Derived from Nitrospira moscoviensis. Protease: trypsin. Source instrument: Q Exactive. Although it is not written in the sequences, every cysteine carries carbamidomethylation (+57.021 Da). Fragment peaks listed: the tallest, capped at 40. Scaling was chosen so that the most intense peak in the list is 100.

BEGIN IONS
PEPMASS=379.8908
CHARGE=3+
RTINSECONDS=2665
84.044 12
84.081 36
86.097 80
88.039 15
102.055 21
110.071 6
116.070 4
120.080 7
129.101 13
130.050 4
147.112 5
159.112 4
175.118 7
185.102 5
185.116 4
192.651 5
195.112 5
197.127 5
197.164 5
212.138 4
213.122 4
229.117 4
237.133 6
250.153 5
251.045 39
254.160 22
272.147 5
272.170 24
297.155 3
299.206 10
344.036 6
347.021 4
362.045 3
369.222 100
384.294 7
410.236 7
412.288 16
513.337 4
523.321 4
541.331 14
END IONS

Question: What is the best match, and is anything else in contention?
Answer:
- KGLIELDPRP: near certain, 99%

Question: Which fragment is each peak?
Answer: 84.044 (E-H2O immonium) | 84.081 (K-NH3 immonium) | 86.097 (L/I immonium) | 88.039 (D immonium) | 102.055 (E immonium) | 116.070 (y1) | 185.116 (y3++) | 229.117 (internal-LD) | 254.160 (y2-H2O) | 272.170 (y2) | 299.206 (b3) | 369.222 (y3) | 384.294 (a4) | 412.288 (b4) | 513.337 (a5) | 523.321 (b5-H2O) | 541.331 (b5)

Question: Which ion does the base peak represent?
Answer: m/z: 369.222 | Ion: y3 | Description: the last 3 residues (PRP), charge 1+

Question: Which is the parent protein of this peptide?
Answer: Transcriptional regulatory protein LiaR (liaR, A0A0K2G7I0), residues 214 to 223.